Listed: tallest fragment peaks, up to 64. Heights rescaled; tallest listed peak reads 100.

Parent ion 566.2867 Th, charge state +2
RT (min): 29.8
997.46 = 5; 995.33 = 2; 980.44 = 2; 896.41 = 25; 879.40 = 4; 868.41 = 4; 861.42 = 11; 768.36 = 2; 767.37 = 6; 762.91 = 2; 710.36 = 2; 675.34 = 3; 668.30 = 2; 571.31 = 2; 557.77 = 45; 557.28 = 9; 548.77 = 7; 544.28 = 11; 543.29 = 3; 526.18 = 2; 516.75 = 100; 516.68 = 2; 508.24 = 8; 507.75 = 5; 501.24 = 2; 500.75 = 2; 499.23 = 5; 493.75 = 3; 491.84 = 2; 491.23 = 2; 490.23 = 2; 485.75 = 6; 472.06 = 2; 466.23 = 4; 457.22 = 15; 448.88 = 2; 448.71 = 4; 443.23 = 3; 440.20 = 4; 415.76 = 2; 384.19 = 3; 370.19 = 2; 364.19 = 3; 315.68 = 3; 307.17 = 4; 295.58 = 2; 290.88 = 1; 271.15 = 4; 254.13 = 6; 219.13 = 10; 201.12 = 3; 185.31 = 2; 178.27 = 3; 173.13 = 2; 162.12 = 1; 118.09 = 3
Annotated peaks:
118.09,y1
201.12,y2-H2O
219.13,y2
254.13,b2-NH3
271.15,b2
307.17,b4++
364.19,b5++
384.19,b6-NH3++
440.20,b3-NH3
448.71,b7-NH3++
499.23,b8-NH3++
500.75,y8-NH3++
507.75,b8++
557.28,parent-H2O++
557.77,parent-NH3++
675.34,y6
767.37,b6-NH3
861.42,y7
896.41,b7-NH3
997.46,b8-NH3
First choice: NRWRNGETV
Est. probability: 99%
Mods: none
Chemical formula: C47H74N18O15
Calculated mass: 1130.5581 Da
Explained intensity: 42%
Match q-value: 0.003
From protein: Kinesin-1 heavy chain (KIF5B, P33176)
Observed mass: 1130.559 Da

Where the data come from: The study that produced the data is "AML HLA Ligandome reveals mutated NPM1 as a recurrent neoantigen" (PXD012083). Taxonomy: Homo sapiens. Recorded for this sample: clinical group: acute myeloid leukemia; extract: HLA-bound peptides (immunoprecipitation). Take into account that no protease digestion was applied to these peptides. Fragmentation technique: HCD.